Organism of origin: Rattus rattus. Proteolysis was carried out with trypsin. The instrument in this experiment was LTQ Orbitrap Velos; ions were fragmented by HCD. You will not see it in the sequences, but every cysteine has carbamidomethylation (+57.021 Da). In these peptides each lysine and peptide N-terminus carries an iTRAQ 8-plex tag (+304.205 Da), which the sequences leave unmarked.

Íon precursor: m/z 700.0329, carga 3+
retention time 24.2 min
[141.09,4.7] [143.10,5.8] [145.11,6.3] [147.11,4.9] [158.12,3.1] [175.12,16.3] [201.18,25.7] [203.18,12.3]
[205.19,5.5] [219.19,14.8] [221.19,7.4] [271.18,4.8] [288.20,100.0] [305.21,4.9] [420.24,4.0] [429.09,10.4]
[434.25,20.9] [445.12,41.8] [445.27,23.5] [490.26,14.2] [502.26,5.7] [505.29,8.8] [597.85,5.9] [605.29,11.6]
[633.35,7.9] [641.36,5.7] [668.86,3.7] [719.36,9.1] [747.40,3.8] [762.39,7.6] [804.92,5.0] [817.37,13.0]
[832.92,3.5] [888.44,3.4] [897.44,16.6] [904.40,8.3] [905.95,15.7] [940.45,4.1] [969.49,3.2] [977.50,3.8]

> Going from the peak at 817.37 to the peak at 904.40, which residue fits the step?
gap=87.03; residue=serine (S); residue mass=87.03

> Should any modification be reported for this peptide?
No modifications to list.

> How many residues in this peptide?
Length: 13 residues.

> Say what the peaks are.
  175.12 y1 +R
  288.20 y2 +L
  490.26 y4 +SD
  605.29 y5 +D
  817.37 y7 +PD
  904.40 y8 +S
  668.86 y9 2+ +K
  832.92 y12 2+ +AQE
  434.25 b1 +E
  505.29 b2 +A
  633.35 b3 +Q
  762.39 b4 +E
  597.85 b5 2+ +K
  641.36 b6 2+ +S
  747.40 b8 2+ +PD
  804.92 b9 2+ +D
  905.95 b11 2+ +SD
  271.18 y2-NH3
  897.44 b11-NH3 2+
  305.21 cleaved tag

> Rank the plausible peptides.
EAQEKSPDDSDLR
Probability: 99%